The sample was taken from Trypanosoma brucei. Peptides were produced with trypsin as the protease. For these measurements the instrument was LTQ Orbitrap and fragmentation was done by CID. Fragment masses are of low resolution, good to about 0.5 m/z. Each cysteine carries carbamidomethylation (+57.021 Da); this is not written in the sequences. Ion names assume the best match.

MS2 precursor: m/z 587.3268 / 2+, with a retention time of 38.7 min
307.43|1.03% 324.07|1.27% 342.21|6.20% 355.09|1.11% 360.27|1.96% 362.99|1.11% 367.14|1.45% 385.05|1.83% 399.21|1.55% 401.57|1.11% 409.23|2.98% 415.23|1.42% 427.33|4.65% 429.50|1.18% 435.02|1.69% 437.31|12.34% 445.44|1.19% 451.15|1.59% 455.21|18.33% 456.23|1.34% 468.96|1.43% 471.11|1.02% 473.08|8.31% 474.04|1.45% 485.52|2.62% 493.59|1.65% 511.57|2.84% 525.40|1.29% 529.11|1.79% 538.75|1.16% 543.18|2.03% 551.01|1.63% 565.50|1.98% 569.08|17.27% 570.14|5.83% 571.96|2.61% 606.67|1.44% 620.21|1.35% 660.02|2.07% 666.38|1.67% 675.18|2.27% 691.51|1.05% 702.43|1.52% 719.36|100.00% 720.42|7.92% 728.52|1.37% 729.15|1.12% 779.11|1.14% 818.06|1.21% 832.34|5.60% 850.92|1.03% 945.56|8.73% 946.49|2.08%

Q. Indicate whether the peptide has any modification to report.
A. No reportable modification.

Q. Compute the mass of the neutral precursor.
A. 1172.639 Da, calculated as (m/z − 1.00728) × 2.

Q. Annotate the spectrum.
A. 719.36 (y6), 832.34 (y7), 945.56 (y8), 473.08 (y8²⁺), 342.21 (b3), 455.21 (b4), 437.31 (b4-H2O), 427.33 (a4), 456.23 (b4 iso1), 720.42 (y6 iso1), 946.49 (y8 iso1)

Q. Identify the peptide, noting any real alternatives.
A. EVLIPGGWFR [99%]

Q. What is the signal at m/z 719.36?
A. m/z 719.36 is assigned as y6, that is, the last 6 residues (PGGWFR), charge 1+.

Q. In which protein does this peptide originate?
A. Fatty acyl CoA syntetase 1 (Tb09.160.2770, Q38FC0), residues 528 to 537.

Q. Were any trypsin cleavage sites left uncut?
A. No, none.

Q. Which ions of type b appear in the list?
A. b3 and b4.